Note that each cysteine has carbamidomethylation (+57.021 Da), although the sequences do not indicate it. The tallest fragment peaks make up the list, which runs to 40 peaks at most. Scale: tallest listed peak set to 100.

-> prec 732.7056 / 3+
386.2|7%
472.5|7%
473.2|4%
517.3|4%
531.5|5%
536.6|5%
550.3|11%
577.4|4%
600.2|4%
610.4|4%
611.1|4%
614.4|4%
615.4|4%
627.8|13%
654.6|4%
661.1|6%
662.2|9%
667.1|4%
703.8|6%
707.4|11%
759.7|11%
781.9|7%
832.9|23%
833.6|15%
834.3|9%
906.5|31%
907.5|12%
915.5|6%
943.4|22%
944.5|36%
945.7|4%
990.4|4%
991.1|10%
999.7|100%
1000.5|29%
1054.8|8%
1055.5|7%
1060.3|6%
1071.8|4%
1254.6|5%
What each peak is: y5 at 662.2, y8 +PSP at 943.4, y8(2+) at 472.5, y13(2+) at 781.9, y14(2+) +T at 832.9, y15(2+) +F at 906.5, b3 +AQW at 386.2, b10(2+) at 627.8
Peptide: AQWFTIQHIQPSPLQCNK
Conf.: 90%
Alternative assignments: nothing close
Modified residues: only the fixed ones
Molecular formula: C99H150N28O27S
Calculated monoisotopic mass: 2195.0946 Da
Matched intensity: 25%
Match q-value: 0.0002
Order not fixed by the main ion series: A1-W3, I6-Q10, P11-P13, L14-K18

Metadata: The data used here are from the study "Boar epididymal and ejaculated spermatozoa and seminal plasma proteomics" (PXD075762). Taxonomy: Sus scrofa domesticus. Proteolysis was carried out with trypsin. MS instrument: LTQ Orbitrap Velos | fragmentation: CID. Low-resolution MS/MS; allow 0.5 m/z on fragment masses.